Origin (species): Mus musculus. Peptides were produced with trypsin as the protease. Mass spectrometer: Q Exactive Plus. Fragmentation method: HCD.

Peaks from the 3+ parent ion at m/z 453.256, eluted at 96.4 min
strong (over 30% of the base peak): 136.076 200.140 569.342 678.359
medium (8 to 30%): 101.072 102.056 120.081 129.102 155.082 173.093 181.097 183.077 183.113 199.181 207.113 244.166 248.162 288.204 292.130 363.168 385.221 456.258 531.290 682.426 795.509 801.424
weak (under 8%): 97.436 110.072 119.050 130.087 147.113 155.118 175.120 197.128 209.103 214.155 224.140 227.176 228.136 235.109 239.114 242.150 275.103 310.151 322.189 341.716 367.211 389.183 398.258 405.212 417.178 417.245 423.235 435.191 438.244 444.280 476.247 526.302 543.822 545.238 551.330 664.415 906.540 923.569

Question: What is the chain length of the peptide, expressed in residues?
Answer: 12 residues in total.

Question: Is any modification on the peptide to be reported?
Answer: No, nothing to report.

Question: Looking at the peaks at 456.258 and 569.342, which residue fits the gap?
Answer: The spacing of 113.084 matches leucine or isoleucine (L/I), whose residue mass is 113.084.

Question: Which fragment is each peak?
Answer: 101.072 is immonium Q; 102.056 is a1; 110.072 is immonium H; 129.102 is y1-H2O; 130.087 is y1-NH3; 136.076 is immonium Y; 147.113 is y1; 173.093 is a2; 183.077 is b2-H2O; 199.181 is int. LL-CO; 207.113 is int. AY-CO; 209.103 is int. AH; 214.155 is int. QL-CO; 227.176 is int. LL; 235.109 is int. AY; 239.114 is int. HT; 242.150 is int. QL; 248.162 is y2; 292.130 is int. YQ; 310.151 is int. AHT; 322.189 is int. LAH; 341.716 is y6^2; 363.168 is int. AYQ; 367.211 is y3-H2O; 385.221 is y3; 398.258 is y7^2; 405.212 is int. YQL; 417.178 is b4-H2O; 423.235 is int. LAHT; 435.191 is b4; 438.244 is y4-H2O; 456.258 is y4; 543.822 is y9^2; 545.238 is b5-H2O; 551.330 is y5-H2O; 569.342 is y5; 664.415 is y6-H2O; 682.426 is y6; 795.509 is y7; 906.540 is y8-NH3; 923.569 is y8

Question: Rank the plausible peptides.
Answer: EAAYQLLLAHTK
Conf.: very strong, 99%
Runners-up: -

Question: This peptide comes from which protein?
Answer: Testis expressed 13B (Tex13b, Q99MW5), residues 122 to 133.

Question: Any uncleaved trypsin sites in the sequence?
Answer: None.